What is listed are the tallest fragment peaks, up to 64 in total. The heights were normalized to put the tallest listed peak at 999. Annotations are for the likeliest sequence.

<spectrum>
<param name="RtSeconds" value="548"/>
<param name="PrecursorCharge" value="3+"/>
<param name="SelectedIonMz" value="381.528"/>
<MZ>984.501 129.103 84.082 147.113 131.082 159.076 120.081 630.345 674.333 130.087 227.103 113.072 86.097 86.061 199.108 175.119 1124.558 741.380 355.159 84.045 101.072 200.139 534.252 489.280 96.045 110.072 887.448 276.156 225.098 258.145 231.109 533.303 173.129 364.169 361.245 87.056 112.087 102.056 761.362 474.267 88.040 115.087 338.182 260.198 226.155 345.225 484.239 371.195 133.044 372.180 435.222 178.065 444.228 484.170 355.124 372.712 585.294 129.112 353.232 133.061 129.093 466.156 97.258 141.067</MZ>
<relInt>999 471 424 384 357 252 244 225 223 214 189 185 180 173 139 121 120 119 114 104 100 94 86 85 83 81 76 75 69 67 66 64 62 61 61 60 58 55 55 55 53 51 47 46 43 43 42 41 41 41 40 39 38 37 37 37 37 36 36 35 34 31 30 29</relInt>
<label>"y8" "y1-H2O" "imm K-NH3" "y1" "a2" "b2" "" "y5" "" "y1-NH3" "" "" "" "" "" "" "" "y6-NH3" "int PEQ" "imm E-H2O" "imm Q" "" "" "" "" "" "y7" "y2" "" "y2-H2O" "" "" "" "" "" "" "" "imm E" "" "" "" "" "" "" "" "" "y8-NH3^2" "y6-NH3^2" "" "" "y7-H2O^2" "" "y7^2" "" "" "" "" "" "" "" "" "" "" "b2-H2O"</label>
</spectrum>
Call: GTPEQPKEEK
Estimated probability: 99%
Share of listed intensity explained: 56% | Backbone bonds with an ion: 5 of 9 | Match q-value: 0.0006 | Order not shown by the fragments: G1-T2, E4-Q5, P6-E8

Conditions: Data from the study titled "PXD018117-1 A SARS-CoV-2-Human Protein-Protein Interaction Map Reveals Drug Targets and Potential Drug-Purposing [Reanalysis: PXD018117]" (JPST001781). Cleavage enzyme: trypsin. Mass spectrometer: Q Exactive Plus.